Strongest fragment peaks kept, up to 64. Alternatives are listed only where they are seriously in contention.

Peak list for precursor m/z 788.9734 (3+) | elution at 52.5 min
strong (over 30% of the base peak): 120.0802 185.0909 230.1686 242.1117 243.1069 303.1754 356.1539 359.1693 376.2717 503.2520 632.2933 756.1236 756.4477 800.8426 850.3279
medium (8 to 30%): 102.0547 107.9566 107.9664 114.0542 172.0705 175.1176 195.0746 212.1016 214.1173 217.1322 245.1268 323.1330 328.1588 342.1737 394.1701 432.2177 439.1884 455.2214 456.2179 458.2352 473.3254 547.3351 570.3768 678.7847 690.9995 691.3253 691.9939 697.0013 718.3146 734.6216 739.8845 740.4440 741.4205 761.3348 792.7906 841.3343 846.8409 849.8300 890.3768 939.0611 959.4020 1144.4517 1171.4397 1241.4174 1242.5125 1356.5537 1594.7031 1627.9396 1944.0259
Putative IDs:
- [Acetyl]-AAGNVNPFNVS[Phospho]DS[Phospho]EEEAEQR (prob. 99%)
Monoisotopic mass: 2363.8944 Da
Precursor mass error: +1.7 ppm
Share of listed intensity explained: 53%
Backbone bonds with an ion: 12 of 19
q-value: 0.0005
From protein: RAB11-binding protein RELCH homolog (relch, Q6P6Y1)
Position in protein: 2-21
Organism: Danio rerio
Assigned peaks: 102.0547: imm(E), 114.0542: b1, 120.0802: imm(F), 175.1176: y1, 185.0909: b2, 214.1173: a3, 242.1117: b3, 243.1069: internal-AGN, 303.1754: y2, 328.1588: a4, 342.1737: internal-AGNV, 356.1539: b4, 359.1693: internal-NPF, 432.2177: y3, 455.2214: b5, 458.2352: internal-VNPF, 503.2520: y4, 632.2933: y5, 761.3348: y6, 849.8300: y14-H3PO4²⁺, 850.3279: y14-H3PO4²⁺+i, 890.3768: y7, 959.4020: y8-H3PO4, 1241.4174: y10-H3PO4

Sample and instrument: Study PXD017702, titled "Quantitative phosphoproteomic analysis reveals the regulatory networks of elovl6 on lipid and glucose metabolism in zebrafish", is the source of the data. Species: Danio rerio. Experimental condition: material: liver; extract: IMAC phosphopeptide enrichment; tmt mix: wild type and elovl6 knockout livers. Proteins were proteolysed with trypsin. Spectra were acquired by HCD fragmentation; the instrument was Q Exactive Plus.